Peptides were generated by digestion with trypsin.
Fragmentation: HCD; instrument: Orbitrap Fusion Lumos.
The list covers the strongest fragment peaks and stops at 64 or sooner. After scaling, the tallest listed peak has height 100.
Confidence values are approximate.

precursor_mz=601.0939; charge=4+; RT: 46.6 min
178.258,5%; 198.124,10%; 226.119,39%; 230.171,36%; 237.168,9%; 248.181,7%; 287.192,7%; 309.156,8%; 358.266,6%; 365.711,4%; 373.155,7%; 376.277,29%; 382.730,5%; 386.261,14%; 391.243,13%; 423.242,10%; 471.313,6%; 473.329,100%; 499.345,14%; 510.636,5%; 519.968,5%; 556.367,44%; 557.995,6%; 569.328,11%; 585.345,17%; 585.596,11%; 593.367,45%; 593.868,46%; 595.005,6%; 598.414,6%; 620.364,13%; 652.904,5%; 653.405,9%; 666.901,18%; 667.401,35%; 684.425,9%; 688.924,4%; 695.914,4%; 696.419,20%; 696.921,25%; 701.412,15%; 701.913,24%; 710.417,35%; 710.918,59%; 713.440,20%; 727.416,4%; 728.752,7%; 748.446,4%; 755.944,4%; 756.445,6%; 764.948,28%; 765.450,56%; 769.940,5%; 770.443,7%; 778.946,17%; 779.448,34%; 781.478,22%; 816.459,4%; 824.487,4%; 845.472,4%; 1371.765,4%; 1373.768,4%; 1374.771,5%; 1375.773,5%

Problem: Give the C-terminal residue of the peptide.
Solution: K = lysine.

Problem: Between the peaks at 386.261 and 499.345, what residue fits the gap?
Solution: The separation is 113.084, consistent with leucine or isoleucine (L/I) at residue mass 113.084.

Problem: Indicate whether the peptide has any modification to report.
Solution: Yes, this peptide carries a TMT 6/10/11-plex tag on the N-terminus, a TMT 6/10/11-plex tag on K6, oxidation on M13 and a TMT 6/10/11-plex tag on K15.

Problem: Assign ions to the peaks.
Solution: y1+ +K[+229.1629] 376.277 | y2+ +P 473.329 | y2++ 237.168 | y3+ +M[+15.9949] 620.364 | y5+ +PQ 845.472 | y5++ 423.242 | b1+ +[+229.1629]-G 287.192 | b2+ +V 386.261 | b3+ +I 499.345 | b4+ +V 598.414 | b5+ +D 713.440 | b7++ +K[+229.1629]D 593.367 | b8++ +F 666.901 | b9++ +S 710.417 | b10++ +H 778.946 | y3-CH4SO+ 556.367 | y4-CH4SO+ 684.425 | y5-CH4SO+ 781.478 | y5-CH4SO++ 391.243 | b9-H2O++ 701.412 | b10-H2O++ 769.940 | a2+ 358.266 | PQM[+15.9949] internal 373.155 | intact tag 230.171 | b7++ 13C 593.868 | b9-H2O++ 13C 701.913 | b9++ 13C 710.918 | b10-H2O++ 13C 770.443

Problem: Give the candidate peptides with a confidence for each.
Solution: [+229.1629]-GVIVDK[+229.1629]DFSHPQM[+15.9949]PK[+229.1629]
Probability: 99%

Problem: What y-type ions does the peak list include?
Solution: y1, y2, y3 and y5.